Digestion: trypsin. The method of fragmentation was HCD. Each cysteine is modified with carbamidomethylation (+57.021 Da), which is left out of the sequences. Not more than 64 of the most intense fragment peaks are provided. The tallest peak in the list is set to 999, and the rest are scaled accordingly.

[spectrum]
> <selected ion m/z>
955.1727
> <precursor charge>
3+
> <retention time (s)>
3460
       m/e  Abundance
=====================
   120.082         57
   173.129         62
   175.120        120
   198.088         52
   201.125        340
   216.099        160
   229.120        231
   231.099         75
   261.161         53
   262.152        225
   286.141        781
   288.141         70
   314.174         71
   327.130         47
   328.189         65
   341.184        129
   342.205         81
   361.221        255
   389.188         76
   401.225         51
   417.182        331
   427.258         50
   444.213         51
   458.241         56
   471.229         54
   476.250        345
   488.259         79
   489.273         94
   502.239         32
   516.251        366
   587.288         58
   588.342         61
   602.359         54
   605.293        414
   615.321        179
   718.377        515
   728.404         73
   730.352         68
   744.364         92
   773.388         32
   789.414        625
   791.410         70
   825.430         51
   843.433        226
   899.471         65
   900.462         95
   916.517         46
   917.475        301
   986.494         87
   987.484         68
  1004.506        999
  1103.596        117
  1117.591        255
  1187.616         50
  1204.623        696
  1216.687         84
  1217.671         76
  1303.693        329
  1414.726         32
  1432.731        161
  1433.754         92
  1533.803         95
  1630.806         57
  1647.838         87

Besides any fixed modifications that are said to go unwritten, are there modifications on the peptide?
None to report.

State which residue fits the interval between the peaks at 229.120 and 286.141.
Gap 57.021: glycine (G), residue mass 57.021.

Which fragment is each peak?
175.120: y_1; 262.152: y_2; 361.221: y_3; 476.250: y_4; 605.293: y_5; 718.377: y_6; 789.414: y_7; 917.475: y_8; 1004.506: y_9; 1117.591: y_10; 1204.623: y_11; 1303.693: y_12; 1432.731: y_13; 1647.838: y_15; 229.120: b_2; 286.141: b_3; 417.182: b_4; 516.251: b_5; 615.321: b_6; 730.352: b_7; 843.433: b_8; 1103.596: b_10; 458.241: y_4-H2O; 899.471: y_8-H2O; 986.494: y_9-H2O; 987.484: y_9-NH3; 1630.806: y_15-NH3; 825.430: b_8-H2O; 1414.726: b_13-NH3; 201.125: a_2; 389.188: a_4; 488.259: a_5; 198.088: int NT-H2O; 216.099: int NT; 231.099: int TE; 261.161: int IF; 288.141: int GMV; 314.174: int VVD; 328.189: int VDL; 342.205: int DLI; 401.225: int LGMV; 427.258: int VVDL; 444.213: int NTEV; 489.273: int DLIF; 120.082: F immonium

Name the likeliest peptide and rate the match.
DLGMVVDLIFLNTEVSLSQALEDVSR
Assignment confidence: 99%